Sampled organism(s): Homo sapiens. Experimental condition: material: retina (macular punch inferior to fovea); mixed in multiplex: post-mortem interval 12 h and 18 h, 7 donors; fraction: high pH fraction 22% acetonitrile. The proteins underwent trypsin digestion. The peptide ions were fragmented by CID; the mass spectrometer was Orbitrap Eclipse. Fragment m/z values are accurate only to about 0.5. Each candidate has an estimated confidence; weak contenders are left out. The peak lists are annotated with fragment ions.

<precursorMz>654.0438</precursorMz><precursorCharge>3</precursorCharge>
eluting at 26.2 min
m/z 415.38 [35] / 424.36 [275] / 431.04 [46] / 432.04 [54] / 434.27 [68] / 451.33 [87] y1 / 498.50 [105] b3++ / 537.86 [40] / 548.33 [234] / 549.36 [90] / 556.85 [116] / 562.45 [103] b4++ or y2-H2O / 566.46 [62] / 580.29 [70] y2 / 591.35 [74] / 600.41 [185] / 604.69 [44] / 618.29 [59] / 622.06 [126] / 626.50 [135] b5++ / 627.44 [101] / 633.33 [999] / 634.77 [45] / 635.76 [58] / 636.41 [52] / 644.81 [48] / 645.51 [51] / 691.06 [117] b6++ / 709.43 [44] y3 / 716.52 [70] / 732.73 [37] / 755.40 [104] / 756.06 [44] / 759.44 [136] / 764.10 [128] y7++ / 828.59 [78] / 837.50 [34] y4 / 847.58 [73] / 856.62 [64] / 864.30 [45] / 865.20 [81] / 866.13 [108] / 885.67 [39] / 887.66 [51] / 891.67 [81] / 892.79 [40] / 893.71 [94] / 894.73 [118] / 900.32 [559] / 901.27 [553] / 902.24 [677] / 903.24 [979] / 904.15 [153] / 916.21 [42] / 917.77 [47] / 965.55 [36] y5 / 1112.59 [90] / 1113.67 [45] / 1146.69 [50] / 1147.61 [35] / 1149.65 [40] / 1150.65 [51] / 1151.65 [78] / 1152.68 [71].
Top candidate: (+304.21)-EK(+304.21)EQQEEK(+304.21)
Probability correct: 50%
Also possible: (+304.21)-EQEQK(+304.21)EEK(+304.21) (confidence 40%)
The fragments do not clearly separate these candidates.